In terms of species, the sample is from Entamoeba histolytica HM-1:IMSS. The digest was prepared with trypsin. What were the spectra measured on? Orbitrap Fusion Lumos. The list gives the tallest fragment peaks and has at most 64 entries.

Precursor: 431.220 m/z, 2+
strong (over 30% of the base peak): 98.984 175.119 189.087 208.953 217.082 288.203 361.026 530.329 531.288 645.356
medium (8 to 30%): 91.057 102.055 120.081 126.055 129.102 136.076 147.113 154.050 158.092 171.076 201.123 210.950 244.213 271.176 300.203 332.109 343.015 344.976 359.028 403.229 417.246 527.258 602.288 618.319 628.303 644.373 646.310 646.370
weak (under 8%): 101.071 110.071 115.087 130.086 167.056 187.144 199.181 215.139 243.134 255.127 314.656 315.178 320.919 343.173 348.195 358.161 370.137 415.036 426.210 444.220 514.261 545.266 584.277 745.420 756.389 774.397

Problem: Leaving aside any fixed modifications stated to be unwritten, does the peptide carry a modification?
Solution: The answer is no.

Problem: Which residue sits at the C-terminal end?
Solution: Arginine, R.

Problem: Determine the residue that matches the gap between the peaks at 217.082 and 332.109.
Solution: The interval measures 115.027 and matches aspartate (D), residue mass 115.027.

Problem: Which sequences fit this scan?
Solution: {"SEDIEIR": 0.99}

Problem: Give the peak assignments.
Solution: y(5) = 645.356, y(2) = 288.203, a(2) = 189.087, y(1) = 175.119, b(2) = 217.082, y(4) = 530.329, y(3) = 417.246, b(3) = 332.109, immonium E = 102.055, y(2)-NH3 = 271.176, y(1)-NH3 = 158.092, y(6) = 774.397, y(6)-H2O = 756.389, EDI internal = 358.161
Probable second peptide in the scan: RGETTTIQDLR (3+), giving b(3) = 343.173, y(3) = 403.229, b(4) = 444.220, y(4) = 531.288, b(5) = 545.266, y(5) = 644.373, y(6) = 745.420